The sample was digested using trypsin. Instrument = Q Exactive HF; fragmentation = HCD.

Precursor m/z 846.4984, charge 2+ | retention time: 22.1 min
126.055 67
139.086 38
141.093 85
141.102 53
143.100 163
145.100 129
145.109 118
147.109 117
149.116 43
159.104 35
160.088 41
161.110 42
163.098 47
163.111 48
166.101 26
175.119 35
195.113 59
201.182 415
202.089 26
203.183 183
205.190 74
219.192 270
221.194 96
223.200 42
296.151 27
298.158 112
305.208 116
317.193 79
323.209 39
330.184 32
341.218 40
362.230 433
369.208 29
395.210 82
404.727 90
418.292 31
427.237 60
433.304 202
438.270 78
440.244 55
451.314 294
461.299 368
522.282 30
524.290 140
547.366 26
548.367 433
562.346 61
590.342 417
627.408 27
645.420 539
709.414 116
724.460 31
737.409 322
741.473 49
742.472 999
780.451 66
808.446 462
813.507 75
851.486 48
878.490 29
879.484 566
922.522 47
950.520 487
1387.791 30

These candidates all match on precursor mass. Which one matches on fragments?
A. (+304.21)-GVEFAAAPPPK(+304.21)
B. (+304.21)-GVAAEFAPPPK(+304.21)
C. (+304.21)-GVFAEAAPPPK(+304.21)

The answer is A, (+304.21)-GVEFAAAPPPK(+304.21).

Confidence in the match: secure, 99%
Interpreted peaks: int. PP 195.113, whole tag 305.208, b(1) 362.230, a(2) 433.304, y(1) 451.314, b(2) 461.299, y(2) 548.367, a(3) 562.346, b(3) 590.342, y(3)-18 627.408, y(3) 645.420, a(4) 709.414, y(4)-18 724.460, b(4) 737.409, y(4) 742.472, a(5) 780.451, b(5) 808.446, y(5) 813.507, a(6) 851.486, b(6) 879.484, a(7) 922.522, b(7) 950.520